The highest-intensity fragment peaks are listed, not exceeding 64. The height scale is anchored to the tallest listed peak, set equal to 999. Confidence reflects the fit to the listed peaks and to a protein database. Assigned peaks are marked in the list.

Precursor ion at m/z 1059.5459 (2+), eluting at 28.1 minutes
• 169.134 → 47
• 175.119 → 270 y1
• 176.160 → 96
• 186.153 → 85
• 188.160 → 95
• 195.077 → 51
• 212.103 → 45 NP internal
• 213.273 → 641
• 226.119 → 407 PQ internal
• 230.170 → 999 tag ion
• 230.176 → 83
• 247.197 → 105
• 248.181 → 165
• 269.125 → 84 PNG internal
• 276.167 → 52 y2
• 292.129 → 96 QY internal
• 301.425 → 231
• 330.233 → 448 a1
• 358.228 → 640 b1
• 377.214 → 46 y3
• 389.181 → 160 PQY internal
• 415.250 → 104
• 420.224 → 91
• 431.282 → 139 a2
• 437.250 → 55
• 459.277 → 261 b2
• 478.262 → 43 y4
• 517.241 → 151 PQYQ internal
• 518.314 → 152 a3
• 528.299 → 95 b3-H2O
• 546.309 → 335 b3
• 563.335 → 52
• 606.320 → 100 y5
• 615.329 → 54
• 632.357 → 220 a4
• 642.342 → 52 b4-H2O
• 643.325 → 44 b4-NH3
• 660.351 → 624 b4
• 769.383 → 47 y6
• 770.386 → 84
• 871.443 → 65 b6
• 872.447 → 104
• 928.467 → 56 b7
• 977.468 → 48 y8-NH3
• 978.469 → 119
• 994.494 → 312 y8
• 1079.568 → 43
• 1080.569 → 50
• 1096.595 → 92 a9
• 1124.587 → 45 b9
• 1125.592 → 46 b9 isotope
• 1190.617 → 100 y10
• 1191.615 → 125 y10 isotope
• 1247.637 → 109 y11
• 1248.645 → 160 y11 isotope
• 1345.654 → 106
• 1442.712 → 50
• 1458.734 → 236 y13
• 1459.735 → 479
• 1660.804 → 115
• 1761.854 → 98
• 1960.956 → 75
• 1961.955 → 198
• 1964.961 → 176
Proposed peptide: [TMT6plex]-QTSNPNGPVPQYQTTTR (confident, 99%)
Molecular formula: C87[13C]4H145N26[15N]O31; Calculated mass: 2117.0704 Da; Bonds covered: 13 of 16; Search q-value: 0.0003; Observed mass: 2117.077 Da

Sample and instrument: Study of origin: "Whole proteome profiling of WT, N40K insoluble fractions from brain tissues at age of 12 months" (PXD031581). This sample is of Mus musculus origin. Sample conditions: run type: fraction series; material: hippocampus; time: 12 months of age; extract: RIPA-insoluble fraction (8 M urea, 2% SDS); tmt mix: wild type and N40K transgenic; fraction: 29. The protein sample was treated with trypsin for digestion. Spectra were acquired by HCD fragmentation; the instrument was Q Exactive HF.